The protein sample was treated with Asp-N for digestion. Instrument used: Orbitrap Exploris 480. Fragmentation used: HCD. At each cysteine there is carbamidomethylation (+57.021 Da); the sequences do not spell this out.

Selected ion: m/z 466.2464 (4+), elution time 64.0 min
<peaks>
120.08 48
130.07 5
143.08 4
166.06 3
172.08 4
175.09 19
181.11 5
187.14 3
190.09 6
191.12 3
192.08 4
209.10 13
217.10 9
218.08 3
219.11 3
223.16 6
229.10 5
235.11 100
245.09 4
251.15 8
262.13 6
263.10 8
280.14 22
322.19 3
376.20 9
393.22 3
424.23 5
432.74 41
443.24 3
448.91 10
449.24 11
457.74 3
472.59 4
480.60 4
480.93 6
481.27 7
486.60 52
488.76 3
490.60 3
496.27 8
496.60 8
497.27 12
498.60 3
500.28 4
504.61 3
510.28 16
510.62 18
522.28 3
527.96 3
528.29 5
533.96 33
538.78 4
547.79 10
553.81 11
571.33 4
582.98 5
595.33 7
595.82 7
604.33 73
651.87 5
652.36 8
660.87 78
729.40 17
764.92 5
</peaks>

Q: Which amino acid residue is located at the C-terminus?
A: Leucine or isoleucine, symbol L/I.

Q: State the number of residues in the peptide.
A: It contains 16 residues.

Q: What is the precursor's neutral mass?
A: Computed: 1860.956 Da. Method: (m/z − 1.00728) × 4.

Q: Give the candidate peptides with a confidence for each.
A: DFAAHLTLEHRAPRDL (high, 99%)

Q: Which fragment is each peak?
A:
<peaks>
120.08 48 imm(F)
130.07 5 ?
143.08 4 int. AA
166.06 3 ?
172.08 4 ?
175.09 19 ?
181.11 5 int. AH-CO
187.14 3 ?
190.09 6 ?
191.12 3 int. FA-CO
192.08 4 ?
209.10 13 int. AH
217.10 9 ?
218.08 3 ?
219.11 3 int. FA
223.16 6 int. HL-CO
229.10 5 ?
235.11 100 a2
245.09 4 b2-H2O
251.15 8 int. HL
262.13 6 ?
263.10 8 b2
280.14 22 int. AAH
322.19 3 int. AHL
376.20 9 ?
393.22 3 int. AAHL
424.23 5 y7-NH3++
432.74 41 y7++
443.24 3 ?
448.91 10 ?
449.24 11 ?
457.74 3 ?
472.59 4 ?
480.60 4 ?
480.93 6 ?
481.27 7 ?
486.60 52 y12+++
488.76 3 y8-NH3++
490.60 3 ?
496.27 8 ?
496.60 8 ?
497.27 12 y8++
498.60 3 ?
500.28 4 y4
504.61 3 ?
510.28 16 y13+++
510.62 18 y13+++ isotope
522.28 3 ?
527.96 3 ?
528.29 5 ?
533.96 33 y14+++
538.78 4 ?
547.79 10 ?
553.81 11 y9++
571.33 4 y5
582.98 5 y15+++
595.33 7 y10-H2O++
595.82 7 y10-NH3++
604.33 73 y10++
651.87 5 y11-H2O++
652.36 8 y11-NH3++
660.87 78 y11++
729.40 17 y12++
764.92 5 y13++
</peaks>

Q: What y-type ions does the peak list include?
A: y4, y5, y7, y8, y9, y10, y11, y12, y13, y14 and y15.

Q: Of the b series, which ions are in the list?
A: b2.